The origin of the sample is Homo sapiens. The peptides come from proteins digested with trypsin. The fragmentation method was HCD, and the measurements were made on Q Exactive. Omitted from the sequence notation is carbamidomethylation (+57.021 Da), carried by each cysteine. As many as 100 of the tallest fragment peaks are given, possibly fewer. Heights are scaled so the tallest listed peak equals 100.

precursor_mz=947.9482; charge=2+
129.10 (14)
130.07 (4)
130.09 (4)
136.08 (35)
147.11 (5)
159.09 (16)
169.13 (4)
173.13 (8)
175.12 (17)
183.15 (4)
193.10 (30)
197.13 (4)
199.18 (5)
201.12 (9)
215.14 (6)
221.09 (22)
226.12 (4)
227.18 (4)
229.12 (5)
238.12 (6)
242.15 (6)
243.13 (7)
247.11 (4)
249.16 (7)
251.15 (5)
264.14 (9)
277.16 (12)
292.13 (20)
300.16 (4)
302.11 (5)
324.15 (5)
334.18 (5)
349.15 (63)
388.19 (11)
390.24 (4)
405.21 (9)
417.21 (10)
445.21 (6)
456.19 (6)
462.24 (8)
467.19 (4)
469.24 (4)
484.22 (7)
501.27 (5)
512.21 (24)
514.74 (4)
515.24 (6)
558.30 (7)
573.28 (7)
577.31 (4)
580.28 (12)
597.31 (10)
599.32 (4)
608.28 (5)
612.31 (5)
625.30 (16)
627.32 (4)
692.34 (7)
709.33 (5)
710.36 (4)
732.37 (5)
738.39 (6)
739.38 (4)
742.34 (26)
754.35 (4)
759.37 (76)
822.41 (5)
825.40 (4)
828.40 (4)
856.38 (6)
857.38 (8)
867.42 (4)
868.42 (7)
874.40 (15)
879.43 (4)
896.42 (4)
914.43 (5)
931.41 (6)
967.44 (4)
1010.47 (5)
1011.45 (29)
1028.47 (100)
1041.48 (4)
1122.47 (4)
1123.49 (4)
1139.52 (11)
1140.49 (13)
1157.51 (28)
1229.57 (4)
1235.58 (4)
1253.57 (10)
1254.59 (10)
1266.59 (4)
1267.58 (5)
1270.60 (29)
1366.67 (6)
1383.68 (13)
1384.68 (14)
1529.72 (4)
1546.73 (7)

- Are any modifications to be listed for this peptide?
  The answer is no.

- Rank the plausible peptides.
  GYQYLLEPGDFRHWN (secure, 99%)

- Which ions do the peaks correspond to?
  imm(Y) 136.08
imm(W) 159.09
a(2) 193.10
internal-LL-CO 199.18
internal-LE-CO 215.14
b(2) 221.09
internal-LL 227.18
internal-LE 243.13
internal-YL-CO 249.16
internal-YQ-CO 264.14
internal-YL 277.16
internal-YQ 292.13
y(2)-NH3 302.11
internal-HW 324.15
b(3) 349.15
internal-YLL 390.24
internal-QYL 405.21
y(3) 456.19
a(4) 484.22
b(4) 512.21
y(8)++ 514.74
internal-PGDFR 573.28
y(4) 612.31
b(5) 625.30
y(11)++ 692.34
b(6) 738.39
y(5)-NH3 742.34
y(5) 759.37
y(6)-H2O 856.38
y(6)-NH3 857.38
b(7) 867.42
y(6) 874.40
y(7) 931.41
y(8)-H2O 1010.47
y(8)-NH3 1011.45
y(8) 1028.47
y(9)-NH3 1140.49
y(9) 1157.51
y(10)-NH3 1253.57
y(10)-NH3 13C 1254.59
y(10) 1270.60
y(11) 1383.68
y(11) 13C 1384.68
y(12)-NH3 1529.72
y(12) 1546.73

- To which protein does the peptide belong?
  Beta-crystallin B1 (CRYBB1, P53674), residues 203 to 217.

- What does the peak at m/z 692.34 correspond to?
  At m/z 692.34 the ion is y(11)++, which denotes the last 11 residues (LLEPGDFRHWN), charge 2+.